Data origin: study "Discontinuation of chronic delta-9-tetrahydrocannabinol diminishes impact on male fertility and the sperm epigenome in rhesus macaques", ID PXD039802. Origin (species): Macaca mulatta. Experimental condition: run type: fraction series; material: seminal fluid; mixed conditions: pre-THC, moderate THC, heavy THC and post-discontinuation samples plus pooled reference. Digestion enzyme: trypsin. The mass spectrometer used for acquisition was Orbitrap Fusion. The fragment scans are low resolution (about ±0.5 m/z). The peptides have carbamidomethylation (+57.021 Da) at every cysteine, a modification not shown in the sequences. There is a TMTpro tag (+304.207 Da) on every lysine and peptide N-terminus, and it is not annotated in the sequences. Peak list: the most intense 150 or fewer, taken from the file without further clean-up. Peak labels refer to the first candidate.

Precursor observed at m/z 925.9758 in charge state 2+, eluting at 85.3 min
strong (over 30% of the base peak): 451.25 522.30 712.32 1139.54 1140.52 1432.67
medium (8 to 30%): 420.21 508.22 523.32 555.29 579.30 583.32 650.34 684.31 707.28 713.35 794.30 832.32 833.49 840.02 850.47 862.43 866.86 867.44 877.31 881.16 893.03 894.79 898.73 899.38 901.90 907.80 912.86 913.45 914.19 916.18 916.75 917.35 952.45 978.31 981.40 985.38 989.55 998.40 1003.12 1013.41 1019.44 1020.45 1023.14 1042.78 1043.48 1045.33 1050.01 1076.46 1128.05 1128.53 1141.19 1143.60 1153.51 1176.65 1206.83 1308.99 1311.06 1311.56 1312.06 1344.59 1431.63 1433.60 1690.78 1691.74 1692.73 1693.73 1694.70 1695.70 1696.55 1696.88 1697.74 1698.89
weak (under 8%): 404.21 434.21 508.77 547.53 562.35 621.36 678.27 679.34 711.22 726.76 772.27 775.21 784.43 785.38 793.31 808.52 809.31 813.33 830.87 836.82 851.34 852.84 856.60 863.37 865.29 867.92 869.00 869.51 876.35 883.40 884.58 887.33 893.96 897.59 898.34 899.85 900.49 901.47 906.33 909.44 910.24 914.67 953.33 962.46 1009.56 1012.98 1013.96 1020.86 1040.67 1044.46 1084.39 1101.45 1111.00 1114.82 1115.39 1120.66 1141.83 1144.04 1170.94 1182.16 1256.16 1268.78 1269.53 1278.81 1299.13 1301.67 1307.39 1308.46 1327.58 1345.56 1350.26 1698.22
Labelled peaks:
579.30: y4
678.27: y5 +V
832.32: y7 +GP
1139.54: y10 +PPL
1431.63: y12 +YE
420.21: b1 +D
583.32: b2 +Y
712.32: b3 +E
906.33: b5 +PP
1019.44: b6 +L
1076.46: b7 +G
1432.67: b10 +PVC
555.29: a2
684.31: a3
713.35: b3 iso1
833.49: y7 iso1
1020.45: b6 iso1
1433.60: b10 iso1
Assignment: DYEPPLGPVCPFR
Reliability: 0.99
Competing matches: nothing close
Molecular formula: C79[13C]7H128N18[15N]2O23S
Error: +0.7 ppm
Intensity explained: 24%
Bonds covered: 9 of 12
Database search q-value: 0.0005
From protein: Decorin (DCN, G7N7Y2)
Neutral mass: 1849.937 Da